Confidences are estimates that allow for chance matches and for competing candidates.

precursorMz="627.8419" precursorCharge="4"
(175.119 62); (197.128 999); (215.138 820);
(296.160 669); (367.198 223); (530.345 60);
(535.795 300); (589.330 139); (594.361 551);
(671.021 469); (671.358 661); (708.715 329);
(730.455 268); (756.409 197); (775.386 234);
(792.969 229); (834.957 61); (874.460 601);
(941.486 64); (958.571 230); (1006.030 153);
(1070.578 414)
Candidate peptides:
* EIAALGGDISKFVHPVVADALTER (confidence 0.90)
Mods: none | Precursor mass error: +0.0 ppm | Backbone bonds with an ion: 8 of 23 | Observed mass: 2507.338 Da
Marked peaks: 175.119 is y1, 589.330 is y5, 775.386 is y7, 874.460 is y8, 1070.578 is y10, 535.795 is y10^2+, 834.957 is y15^2+, 1006.030 is y19^2+, 671.021 is y19^3+, 708.715 is y20^3+, 296.160 is b3-H2O, 367.198 is b4-H2O, 215.138 is a2, 197.128 is internal-PV, 671.358 is y19^3+ iso1

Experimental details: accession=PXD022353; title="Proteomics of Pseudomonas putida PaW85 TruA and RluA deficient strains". The biological source of the sample is Pseudomonas putida KT2440. Conditions of this sample: strain: PaW85 (KT2440 isogenic); material: whole cells; genotype: truA deletion; medium: M9 glucose + casamino acids; time: mid-log phase. The proteins were cleaved with trypsin. For these measurements the instrument was LTQ Orbitrap XL.